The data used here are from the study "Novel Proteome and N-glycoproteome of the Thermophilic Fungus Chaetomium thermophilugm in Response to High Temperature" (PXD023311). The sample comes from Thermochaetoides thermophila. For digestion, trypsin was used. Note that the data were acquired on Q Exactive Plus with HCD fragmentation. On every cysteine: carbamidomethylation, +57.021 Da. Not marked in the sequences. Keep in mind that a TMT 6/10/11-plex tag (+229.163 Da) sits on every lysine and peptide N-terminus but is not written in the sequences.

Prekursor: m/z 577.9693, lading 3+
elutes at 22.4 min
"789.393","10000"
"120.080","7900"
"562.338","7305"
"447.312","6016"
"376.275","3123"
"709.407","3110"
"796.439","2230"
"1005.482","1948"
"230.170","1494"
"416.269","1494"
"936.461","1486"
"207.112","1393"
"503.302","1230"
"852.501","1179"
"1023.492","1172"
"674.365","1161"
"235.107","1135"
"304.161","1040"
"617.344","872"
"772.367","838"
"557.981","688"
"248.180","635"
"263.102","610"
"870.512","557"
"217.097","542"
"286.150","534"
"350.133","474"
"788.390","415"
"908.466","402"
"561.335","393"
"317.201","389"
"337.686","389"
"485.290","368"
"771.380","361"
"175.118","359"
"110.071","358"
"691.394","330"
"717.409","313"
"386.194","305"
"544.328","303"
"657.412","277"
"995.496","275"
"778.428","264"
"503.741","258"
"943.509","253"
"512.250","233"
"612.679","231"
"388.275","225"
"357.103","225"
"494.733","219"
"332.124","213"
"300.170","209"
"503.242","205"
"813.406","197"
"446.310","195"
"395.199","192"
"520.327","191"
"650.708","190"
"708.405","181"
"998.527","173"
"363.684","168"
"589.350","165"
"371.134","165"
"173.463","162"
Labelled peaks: 120.080 (immonium F); 207.112 (internal FS-28); 217.097 (internal FS-18); 230.170 (intact tag); 235.107 (internal FS); 263.102 (internal DF); 317.201 (b1); 332.124 (internal DFS-18); 350.133 (internal DFS); 376.275 (y1); 388.275 (a2); 416.269 (b2); 447.312 (y2); 485.290 (b3-18); 503.302 (b3); 544.328 (y3-18); 562.338 (y3); 589.350 (a4); 617.344 (b4); 674.365 (b5); 691.394 (y4-18); 709.407 (y4); 771.380 (b6-18); 772.367 (b6-17); 778.428 (y5-18); 789.393 (b6); 796.439 (y5); 908.466 (a7); 936.461 (b7); 943.509 (y6); 995.496 (a8); 1005.482 (b8-18); 1023.492 (b8)
Leading candidate: SVSNGDFSFDAK
Reliability: 99%
Modifications: only the fixed ones; Molecular formula: C71[13C]8H120N16[15N]2O25; Calculated monoisotopic mass: 1730.8881 Da; Error: -1.2 ppm; Cleavages seen: 11 of 11; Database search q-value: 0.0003; Source protein: GOLD domain-containing protein (CTHT_0058050, G0SCQ4); Position in protein: 78-89; Protein's organism: Chaetomium thermophilum; Precursor neutral mass: 1730.886 Da